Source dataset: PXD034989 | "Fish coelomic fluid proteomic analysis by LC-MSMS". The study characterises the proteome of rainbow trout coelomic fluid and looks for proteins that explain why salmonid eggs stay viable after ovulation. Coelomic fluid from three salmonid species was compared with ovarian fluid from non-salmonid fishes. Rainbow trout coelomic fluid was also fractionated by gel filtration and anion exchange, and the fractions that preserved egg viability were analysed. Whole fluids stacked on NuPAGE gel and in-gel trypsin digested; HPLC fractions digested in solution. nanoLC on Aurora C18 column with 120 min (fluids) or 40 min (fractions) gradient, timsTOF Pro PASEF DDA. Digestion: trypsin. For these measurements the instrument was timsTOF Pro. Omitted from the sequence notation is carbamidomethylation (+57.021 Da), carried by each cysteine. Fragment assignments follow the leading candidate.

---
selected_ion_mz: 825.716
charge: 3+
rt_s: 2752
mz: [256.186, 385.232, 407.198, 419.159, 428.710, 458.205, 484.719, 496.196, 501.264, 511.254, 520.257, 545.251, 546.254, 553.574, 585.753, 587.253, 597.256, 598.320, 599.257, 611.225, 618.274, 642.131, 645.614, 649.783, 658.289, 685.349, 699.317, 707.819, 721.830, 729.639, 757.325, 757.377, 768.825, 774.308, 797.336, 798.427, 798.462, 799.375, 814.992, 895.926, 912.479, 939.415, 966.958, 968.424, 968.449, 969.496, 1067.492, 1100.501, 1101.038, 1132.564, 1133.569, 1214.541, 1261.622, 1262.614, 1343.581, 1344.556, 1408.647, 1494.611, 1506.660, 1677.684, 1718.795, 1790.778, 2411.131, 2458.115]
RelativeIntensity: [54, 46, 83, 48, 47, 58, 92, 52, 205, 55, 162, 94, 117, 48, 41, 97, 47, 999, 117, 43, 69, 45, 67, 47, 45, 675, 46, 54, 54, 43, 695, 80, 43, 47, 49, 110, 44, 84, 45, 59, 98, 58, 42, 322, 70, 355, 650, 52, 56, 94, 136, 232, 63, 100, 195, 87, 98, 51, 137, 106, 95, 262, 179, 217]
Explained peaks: 501.264 = y4 | 598.320 = y5 | 685.349 = y6 | 798.427 = y7 | 912.479 = y8 | 969.496 = y9 | 1132.564 = y10 | 1261.622 = y11 | 1408.647 = y12 | 1718.795 = y15 | 545.251 = b4 | 757.325 = b6 | 968.424 = b8 | 484.719 = b8^2 | 1067.492 = b9 | 1214.541 = b10 | 1343.581 = b11 | 1506.660 = b12 | 1677.684 = b14 | 1790.778 = b15 | 939.415 = b16^2 | 1100.501 = b19^2 | 599.257 = b10-17^2 | 458.205 = int. PNVM(ox) | 587.253 = int. PNVM(ox)E
ID: RVECPDPNVM(ox)EYGNISPPQEK, firm
PTMs: oxidation on M10
Elemental formula: C104H163N29O37S2
Theoretical neutral mass: 2474.1206 Da
Intensity explained: 69%
Bond coverage: 13 of 20
Protein match: C3/C5 convertase (LOC116064868, A0A8C9YEC5)
Residues: 89-109
Precursor neutral mass: 2474.126 Da